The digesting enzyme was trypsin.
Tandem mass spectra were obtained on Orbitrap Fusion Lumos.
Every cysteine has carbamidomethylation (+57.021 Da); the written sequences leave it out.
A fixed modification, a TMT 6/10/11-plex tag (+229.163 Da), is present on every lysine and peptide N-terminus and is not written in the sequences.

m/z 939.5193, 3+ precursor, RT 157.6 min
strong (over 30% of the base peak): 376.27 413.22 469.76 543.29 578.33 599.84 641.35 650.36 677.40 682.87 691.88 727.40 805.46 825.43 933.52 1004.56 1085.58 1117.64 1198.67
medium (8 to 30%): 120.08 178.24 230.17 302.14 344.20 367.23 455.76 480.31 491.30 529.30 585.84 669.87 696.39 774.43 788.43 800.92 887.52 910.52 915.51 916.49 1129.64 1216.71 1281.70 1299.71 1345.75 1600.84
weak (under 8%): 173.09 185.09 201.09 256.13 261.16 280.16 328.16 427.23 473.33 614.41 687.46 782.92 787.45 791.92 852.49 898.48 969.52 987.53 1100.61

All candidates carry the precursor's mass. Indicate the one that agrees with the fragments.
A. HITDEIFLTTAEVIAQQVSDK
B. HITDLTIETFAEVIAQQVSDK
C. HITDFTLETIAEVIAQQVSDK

Answer: A (HITDEIFLTTAEVIAQQVSDK). b and y ions that find a matching peak: 24 for A, 17 for B and 17 for C.

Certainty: firm
Matched peaks: y1 at 376.27; y2 at 491.30; y3 at 578.33; y4 at 677.40; y5 at 805.46; y6 at 933.52; y7 at 1004.56; y8 at 1117.64; y9 at 1216.71; y10 at 1345.75; b1 at 367.23; b2 at 480.31; b4 at 696.39; b5 at 825.43; b5²⁺ at 413.22; b6²⁺ at 469.76; b7 at 1085.58; b7²⁺ at 543.29; b8 at 1198.67; b8²⁺ at 599.84; b9 at 1299.71; b9²⁺ at 650.36; b12 at 1600.84; b12²⁺ at 800.92; y5-H2O at 787.45; y5-NH3 at 788.43; y6-H2O at 915.51; y6-NH3 at 916.49; y7-NH3 at 987.53; y8-NH3 at 1100.61; b9-H2O at 1281.70; b9-H2O²⁺ at 641.35; b10-H2O²⁺ at 691.88; b11-H2O²⁺ at 727.40; b12-H2O²⁺ at 791.92; int TA at 173.09; int AE at 201.09; int IF at 261.16; int TAE at 302.14; int AQQ at 328.16; int AQQV at 427.23; immonium F at 120.08; whole tag at 230.17